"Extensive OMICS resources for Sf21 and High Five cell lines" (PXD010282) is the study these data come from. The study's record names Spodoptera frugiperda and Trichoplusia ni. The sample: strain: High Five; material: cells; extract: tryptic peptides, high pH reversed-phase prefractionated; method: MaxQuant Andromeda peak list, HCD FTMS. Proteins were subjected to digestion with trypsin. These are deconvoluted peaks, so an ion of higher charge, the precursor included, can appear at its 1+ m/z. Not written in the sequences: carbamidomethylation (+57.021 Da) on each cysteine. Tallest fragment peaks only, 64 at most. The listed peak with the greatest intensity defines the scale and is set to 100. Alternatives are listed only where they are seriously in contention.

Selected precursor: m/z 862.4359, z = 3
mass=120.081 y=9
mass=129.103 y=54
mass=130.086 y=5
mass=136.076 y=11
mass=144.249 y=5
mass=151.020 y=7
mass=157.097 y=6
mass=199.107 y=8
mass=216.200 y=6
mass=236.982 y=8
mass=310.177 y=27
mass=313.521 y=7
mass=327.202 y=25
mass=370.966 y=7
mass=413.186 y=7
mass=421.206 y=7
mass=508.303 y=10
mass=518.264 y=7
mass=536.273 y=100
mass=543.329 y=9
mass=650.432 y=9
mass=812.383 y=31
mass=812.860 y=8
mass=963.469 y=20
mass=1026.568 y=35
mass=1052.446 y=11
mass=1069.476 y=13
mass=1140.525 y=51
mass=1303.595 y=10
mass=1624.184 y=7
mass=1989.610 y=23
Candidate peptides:
1. GVPTKPLIFSNQYAQEFEPEYK (90%)
Precursor mass error: +0.4 ppm | Bond coverage: 7 of 21 | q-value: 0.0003 | Observed mass: 2584.286 Da | Order not shown by the fragments: G1-V2, P3-Q12, Q15-E16, F17-E18, P19-E20, Y21-K22
Marked peaks:
mass=120.081 y=9 annotation=imm F
mass=129.103 y=54 annotation=a2
mass=130.086 y=5 annotation=y1-NH3
mass=136.076 y=11 annotation=imm Y
mass=144.249 y=5 annotation=n/a
mass=151.020 y=7 annotation=n/a
mass=157.097 y=6 annotation=b2
mass=199.107 y=8 annotation=int(PT)
mass=216.200 y=6 annotation=n/a
mass=236.982 y=8 annotation=n/a
mass=310.177 y=27 annotation=y2
mass=313.521 y=7 annotation=n/a
mass=327.202 y=25 annotation=int(PTK)
mass=370.966 y=7 annotation=n/a
mass=413.186 y=7 annotation=n/a
mass=421.206 y=7 annotation=y3-H2O
mass=508.303 y=10 annotation=n/a
mass=518.264 y=7 annotation=y4-H2O
mass=536.273 y=100 annotation=y4
mass=543.329 y=9 annotation=n/a
mass=650.432 y=9 annotation=n/a
mass=812.383 y=31 annotation=y6
mass=812.860 y=8 annotation=n/a
mass=963.469 y=20 annotation=n/a
mass=1026.568 y=35 annotation=n/a
mass=1052.446 y=11 annotation=y8-NH3
mass=1069.476 y=13 annotation=y8
mass=1140.525 y=51 annotation=y9
mass=1303.595 y=10 annotation=y10
mass=1624.184 y=7 annotation=n/a
mass=1989.610 y=23 annotation=n/a